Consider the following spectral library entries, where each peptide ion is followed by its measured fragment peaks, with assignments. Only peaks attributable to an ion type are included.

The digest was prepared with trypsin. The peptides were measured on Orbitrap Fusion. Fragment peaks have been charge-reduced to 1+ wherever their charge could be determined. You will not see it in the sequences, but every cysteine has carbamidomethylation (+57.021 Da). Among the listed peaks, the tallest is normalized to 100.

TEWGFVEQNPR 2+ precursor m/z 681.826
[159.091,100%] <Imm-W>
[120.081,64%] <Imm-F>
[946.475,61%] <y8>
[643.313,49%] <y5>
[203.103,35%] <a2>
[742.380,35%] <y6>
[175.119,28%] <y1>
[231.097,20%] <b2>
[1132.541,20%] <y9>
[101.071,19%] <Imm-Q>
[514.273,17%] <y4>
Match probability: 0.99

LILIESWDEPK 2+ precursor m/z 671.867
[199.181,100%] <a2>
[227.176,74%] <b2>
[1116.550,33%] <y9>
[244.164,24%] <y2>
[890.381,22%] <y7>
[129.102,20%] <y1-H2O>
[159.092,16%] <Imm-W>
[340.260,16%] <b3>
[1003.466,15%] <y8>
[761.341,13%] <y6>
[147.113,11%] <y1>
[355.199,10%] <y3-H2O>
[130.086,5%] <y1-NH3>
[488.233,5%] <y4>
Match probability: 0.99